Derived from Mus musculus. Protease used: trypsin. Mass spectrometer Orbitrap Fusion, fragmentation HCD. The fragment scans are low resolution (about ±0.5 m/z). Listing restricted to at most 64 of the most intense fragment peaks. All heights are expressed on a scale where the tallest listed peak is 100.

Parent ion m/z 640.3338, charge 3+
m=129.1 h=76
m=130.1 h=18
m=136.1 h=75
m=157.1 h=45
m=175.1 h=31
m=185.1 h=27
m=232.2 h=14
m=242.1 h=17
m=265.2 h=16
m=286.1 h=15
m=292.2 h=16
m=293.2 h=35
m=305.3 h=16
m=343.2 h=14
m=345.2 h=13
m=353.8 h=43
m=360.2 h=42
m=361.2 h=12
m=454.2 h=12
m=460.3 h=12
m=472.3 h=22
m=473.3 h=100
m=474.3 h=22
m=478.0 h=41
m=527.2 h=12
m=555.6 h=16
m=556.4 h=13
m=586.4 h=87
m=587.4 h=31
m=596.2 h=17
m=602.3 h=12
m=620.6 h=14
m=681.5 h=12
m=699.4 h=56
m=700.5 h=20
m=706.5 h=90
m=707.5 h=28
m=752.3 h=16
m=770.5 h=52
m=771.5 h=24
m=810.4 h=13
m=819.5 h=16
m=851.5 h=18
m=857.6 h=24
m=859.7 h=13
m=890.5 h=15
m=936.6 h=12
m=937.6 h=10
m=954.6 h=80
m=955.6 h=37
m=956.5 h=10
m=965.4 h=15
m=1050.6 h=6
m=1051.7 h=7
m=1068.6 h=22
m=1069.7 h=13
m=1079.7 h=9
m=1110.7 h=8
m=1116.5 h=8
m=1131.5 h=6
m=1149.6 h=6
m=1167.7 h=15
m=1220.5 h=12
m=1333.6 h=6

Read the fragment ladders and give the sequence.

Given a precursor m/z of 640.3338 and a charge of 3+, the neutral mass equals 1917.980 Da.

Start at 19.018 (water plus a proton) and follow the y series from the C-terminus:
y1 175.1: +156.1 = R
y2 232.2: +57.1 = G
y3 360.2: +128.0 = K/Q
y4 473.3: +113.1 = L/I
y5 586.4: +113.1 = L/I
y6 699.4: +113.0 = L/I
y7 770.5: +71.1 = A
y8 857.6: +87.1 = S
y9 954.6: +97.0 = P
y10 1068.6: +114.0 = N
y11 1167.7: +99.1 = V
Step from the final y ion to the whole peptide (MH+): 751.3 = an unresolved gap

Stepping through the b ions from the N-terminus, beginning from a proton (1.007):
b? 157.1: +156.1 = perhaps R, or G + V (order unknown)
b? 460.3: +303.2 = perhaps F + R, or M(+15.99) + R (order unknown)
b? 752.3: +292.0 = perhaps E + Y (order unknown)
b? 851.5: +99.2 = V
b? 965.4: +113.9 = N
b? 1220.5: +255.1 = perhaps R + V (order unknown)
b? 1333.6: +113.1 = L/I

That gives (156.1 Da)(303.2 Da)(292.0 Da)VNPSALLL(K/Q)GR; these steps do not settle the rest. Mass does not tell L from I, so L stands for either.

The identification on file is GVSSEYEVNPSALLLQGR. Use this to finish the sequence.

156.1 = GV (calculated 156.090)
303.2 = SSE (calculated 303.107)
292.0 = YE (calculated 292.106)
Its calculated mass is 1917.980 Da, and the precursor gives 1917.980.

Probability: 99%
Assignments: y1+ = 175.1, y2+ = 232.2, y3+ = 360.2, y4+ = 473.3, y5+ = 586.4, y6+ = 699.4, y7+ = 770.5, y8+ = 857.6, y9+ = 954.6, y9++ = 478.0, y10+ = 1068.6, y11+ = 1167.7, b2+ = 157.1, b5+ = 460.3, b7+ = 752.3, b8+ = 851.5, b9+ = 965.4, b12+ = 1220.5, b13+ = 1333.6, y3-NH3+ = 343.2, y6-H2O+ = 681.5, y10-H2O+ = 1050.6, y10-NH3+ = 1051.7, b11-H2O+ = 1131.5, a2+ = 129.1, Imm-Y = 136.1, y3+ isotope = 361.2, y4+ isotope = 474.3, y5+ isotope = 587.4, y6+ isotope = 700.5, y7+ isotope = 771.5, y9+ isotope = 955.6, y10+ isotope = 1069.7